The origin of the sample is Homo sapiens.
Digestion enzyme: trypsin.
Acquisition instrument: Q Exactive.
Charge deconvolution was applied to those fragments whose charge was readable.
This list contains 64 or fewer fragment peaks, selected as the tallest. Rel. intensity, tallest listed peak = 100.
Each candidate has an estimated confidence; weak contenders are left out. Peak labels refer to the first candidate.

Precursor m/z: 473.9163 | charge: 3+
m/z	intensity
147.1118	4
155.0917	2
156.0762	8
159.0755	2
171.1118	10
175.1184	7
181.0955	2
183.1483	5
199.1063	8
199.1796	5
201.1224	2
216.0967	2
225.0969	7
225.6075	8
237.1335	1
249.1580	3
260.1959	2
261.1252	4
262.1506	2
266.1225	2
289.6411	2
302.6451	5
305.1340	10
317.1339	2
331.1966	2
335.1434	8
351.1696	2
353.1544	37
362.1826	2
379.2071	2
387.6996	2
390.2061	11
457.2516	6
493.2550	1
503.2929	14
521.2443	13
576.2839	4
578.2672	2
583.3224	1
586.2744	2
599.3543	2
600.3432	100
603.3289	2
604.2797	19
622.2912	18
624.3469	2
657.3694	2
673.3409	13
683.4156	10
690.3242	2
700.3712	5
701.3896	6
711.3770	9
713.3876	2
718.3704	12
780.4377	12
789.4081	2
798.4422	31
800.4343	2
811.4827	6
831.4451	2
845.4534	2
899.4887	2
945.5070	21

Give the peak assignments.
175.12 y1 +R
262.15 y2 +S
390.21 y3 +Q
503.29 y4 +L
600.34 y5 +P
701.39 y6 +T
798.44 y7 +P
899.49 y8 +T
225.10 b2 +HS
353.15 b3 +Q
225.61 b4++ +P
521.24 b5 +A
261.13 b5++
622.29 b6 +T
583.32 y5-NH3
780.44 y7-H2O
335.14 b3-H2O
604.28 b6-H2O
302.65 b6-H2O++
351.17 b7-H2O++
171.11 internal TP-CO
181.10 internal TP-H2O
199.11 internal TP
216.10 internal SQ

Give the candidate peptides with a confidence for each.
HSQPATPTPLQSR (firm)